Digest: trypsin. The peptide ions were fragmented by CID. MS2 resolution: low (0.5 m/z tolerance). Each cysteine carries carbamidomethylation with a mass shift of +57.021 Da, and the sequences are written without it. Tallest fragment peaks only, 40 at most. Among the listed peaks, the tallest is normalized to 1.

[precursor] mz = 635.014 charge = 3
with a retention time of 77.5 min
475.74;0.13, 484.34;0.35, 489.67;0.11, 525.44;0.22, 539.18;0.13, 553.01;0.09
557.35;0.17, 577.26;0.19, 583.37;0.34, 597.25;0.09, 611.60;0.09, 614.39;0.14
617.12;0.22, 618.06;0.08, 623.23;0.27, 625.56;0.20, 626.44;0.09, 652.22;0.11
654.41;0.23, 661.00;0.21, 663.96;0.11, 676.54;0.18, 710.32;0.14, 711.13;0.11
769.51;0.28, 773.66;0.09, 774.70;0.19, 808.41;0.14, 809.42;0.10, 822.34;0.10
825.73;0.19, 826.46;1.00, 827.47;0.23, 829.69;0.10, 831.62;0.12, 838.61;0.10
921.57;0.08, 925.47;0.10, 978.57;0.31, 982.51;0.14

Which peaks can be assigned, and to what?
m/z 484.34: y4
m/z 583.37: y5 +V
m/z 654.41: y6 +A
m/z 769.51: y7 +D
m/z 826.46: y8 +G
m/z 925.47: y9 +V
m/z 982.51: y10 +G
m/z 557.35: y11²⁺ +M
m/z 614.39: y12²⁺ +N
m/z 663.96: y13²⁺ +V
m/z 676.54: b6
m/z 921.57: b8 +NM
m/z 978.57: b9 +G
m/z 625.56: b12²⁺ +VGD
m/z 661.00: b13²⁺ +A
m/z 774.70: b15²⁺ +VQ
m/z 831.62: b16²⁺ +N
m/z 808.41: y8-H2O
m/z 827.47: y8 iso1

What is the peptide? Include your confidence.
IDK(+8)IVVNMGVGDAVQNSK(+8)
Estimated confidence: 0.99